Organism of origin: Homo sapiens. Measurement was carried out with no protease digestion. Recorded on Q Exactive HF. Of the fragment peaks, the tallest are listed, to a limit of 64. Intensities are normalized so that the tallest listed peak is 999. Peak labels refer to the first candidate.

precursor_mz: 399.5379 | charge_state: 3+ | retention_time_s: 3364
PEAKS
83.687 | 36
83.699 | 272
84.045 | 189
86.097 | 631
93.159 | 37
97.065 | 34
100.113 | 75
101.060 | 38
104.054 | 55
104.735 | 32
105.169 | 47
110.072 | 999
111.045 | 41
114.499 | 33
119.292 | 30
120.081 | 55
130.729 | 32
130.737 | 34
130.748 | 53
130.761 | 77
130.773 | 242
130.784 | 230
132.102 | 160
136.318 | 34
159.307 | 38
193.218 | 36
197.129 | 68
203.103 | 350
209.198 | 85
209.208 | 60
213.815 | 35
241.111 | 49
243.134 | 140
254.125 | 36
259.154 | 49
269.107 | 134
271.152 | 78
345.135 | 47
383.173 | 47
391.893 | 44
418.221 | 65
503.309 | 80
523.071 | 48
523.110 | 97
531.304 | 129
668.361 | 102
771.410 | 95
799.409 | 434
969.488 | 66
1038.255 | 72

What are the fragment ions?
110.072 H immonium; 86.097 L/I immonium; 799.409 b6; 84.045 E-18 immonium; 132.102 y1; 243.134 y2-18; 269.107 internal-HM; 531.304 b4; 668.361 b5; 771.410 a6; 503.309 a4; 271.152 b2; 418.221 b3; 120.081 F immonium; 104.054 M immonium; 241.111 internal-HM-28; 254.125 b2-17

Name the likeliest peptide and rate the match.
NRFLHMHEL (confident, 99%)